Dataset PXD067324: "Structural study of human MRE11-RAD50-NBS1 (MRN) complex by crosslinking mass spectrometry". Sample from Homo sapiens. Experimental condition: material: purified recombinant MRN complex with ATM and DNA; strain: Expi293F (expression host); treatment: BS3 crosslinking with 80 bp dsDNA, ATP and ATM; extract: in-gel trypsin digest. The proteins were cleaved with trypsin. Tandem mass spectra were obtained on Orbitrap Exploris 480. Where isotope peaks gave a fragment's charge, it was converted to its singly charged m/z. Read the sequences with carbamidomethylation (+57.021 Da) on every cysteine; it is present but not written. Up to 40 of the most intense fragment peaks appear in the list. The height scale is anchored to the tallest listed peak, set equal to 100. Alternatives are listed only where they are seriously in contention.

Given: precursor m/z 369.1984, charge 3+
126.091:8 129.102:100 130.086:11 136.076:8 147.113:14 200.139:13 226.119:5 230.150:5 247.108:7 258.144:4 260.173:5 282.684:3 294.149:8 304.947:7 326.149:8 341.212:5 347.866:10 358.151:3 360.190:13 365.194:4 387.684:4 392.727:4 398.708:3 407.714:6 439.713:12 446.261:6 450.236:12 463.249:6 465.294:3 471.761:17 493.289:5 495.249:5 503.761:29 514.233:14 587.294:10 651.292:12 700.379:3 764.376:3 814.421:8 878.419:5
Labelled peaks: 147.113 (y1) | 294.149 (y2) | 514.233 (y4) | 651.292 (y5) | 326.149 (y5^2) | 764.376 (y6) | 878.419 (y7) | 439.713 (y7^2) | 503.761 (y8^2) | 129.102 (y1-18) | 130.086 (y1-17) | 230.150 (y2-64) | 450.236 (y4-64) | 587.294 (y5-64) | 700.379 (y6-64) | 814.421 (y7-64) | 407.714 (y7-64^2) | 471.761 (y8-64^2) | 495.249 (y8-17^2) | 347.866 (p-64^3) | 358.151 (internal HGY) | 365.194 (internal NIH) | 493.289 (internal KNIH) | 136.076 (imm Y)
Rank 1: VKNIHGYM(+15.99)K
Assignment confidence: 0.99
Mods: oxidation on M8; Molecular formula: C49H80N14O13S; Calculated mass: 1104.5750 Da; Bond coverage: 7 of 8; Observed mass: 1104.573 Da